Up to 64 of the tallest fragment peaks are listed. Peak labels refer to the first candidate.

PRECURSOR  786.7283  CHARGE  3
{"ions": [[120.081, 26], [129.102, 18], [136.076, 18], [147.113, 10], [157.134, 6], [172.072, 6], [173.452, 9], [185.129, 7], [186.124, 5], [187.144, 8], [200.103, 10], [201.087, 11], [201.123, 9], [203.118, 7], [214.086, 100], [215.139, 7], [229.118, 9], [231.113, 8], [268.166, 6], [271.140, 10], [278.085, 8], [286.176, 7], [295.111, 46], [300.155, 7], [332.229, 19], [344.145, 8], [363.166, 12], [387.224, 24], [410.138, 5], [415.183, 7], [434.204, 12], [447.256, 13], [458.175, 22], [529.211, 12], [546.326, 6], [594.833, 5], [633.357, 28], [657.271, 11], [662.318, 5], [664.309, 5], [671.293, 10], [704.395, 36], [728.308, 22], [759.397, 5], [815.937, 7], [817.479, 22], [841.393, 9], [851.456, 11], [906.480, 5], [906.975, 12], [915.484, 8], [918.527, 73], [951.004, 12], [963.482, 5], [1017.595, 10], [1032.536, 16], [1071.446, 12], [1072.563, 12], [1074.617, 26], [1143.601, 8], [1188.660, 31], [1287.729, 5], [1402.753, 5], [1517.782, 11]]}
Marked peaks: [(918.527, "y9"), (295.111, "b2"), (704.395, "y7"), (1188.660, "y12"), (633.357, "y6"), (120.081, "immonium F"), (1074.617, "y11"), (458.175, "b3"), (817.479, "y8"), (728.308, "b6"), (332.229, "y3"), (129.102, "y1-H2O"), (136.076, "immonium Y"), (1032.536, "y20^2+"), (447.256, "y4"), (434.204, "internal-YAQA"), (1071.446, "b9"), (363.166, "internal-YAQ"), (906.975, "y18-NH3^2+"), (951.004, "y19^2+"), (529.211, "b4"), (851.456, "y17^2+"), (1517.782, "y15"), (657.271, "b5"), (147.113, "y1"), (271.140, "internal-AQA"), (1017.595, "y10"), (200.103, "internal-AQ"), (229.118, "internal-ID"), (201.123, "internal-VT"), (841.393, "b7"), (187.144, "internal-TL-CO"), (231.113, "b2-CH4SO"), (344.145, "internal-IDD"), (915.484, "y18^2+"), (300.155, "internal-AID"), (185.129, "internal-AI"), (215.139, "internal-TL"), (415.183, "internal-AIDD"), (286.176, "internal-TLA"), (815.937, "y16^2+"), (268.166, "internal-TLA-H2O"), (546.326, "y5"), (157.134, "internal-AI-CO"), (172.072, "internal-NG"), (186.124, "internal-GK"), (759.397, "y15^2+"), (594.833, "y12^2+"), (1402.753, "y14"), (664.309, "b6-CH4SO"), (1287.729, "y13"), (906.480, "y18-H2O^2+")]
Peptide call: FM(ox)YAQAIDDVNGVTLASVDGKK [confident, 99%]
Chemical formula: C103H164N26O35S | Calculated mass: 2357.1573 Da | Precursor error: +2.4 ppm | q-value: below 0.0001 | Protein match: Large ribosomal subunit protein uL18 (rplR, A0AA86ANT6) | Observed mass: 2357.163 Da | Order not shown by the fragments: F1-M2, G20-K21

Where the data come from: The study covers Sulfurospirillum multivorans and Sulfurospirillum cavolei NBRC 109482. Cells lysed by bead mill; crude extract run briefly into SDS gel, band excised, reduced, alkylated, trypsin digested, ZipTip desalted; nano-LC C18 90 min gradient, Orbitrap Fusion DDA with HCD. Experimental condition: material: cells; extract: crude extract, short SDS gel cleanup. The protease used was trypsin. Which instrument and fragmentation? Orbitrap Fusion and HCD.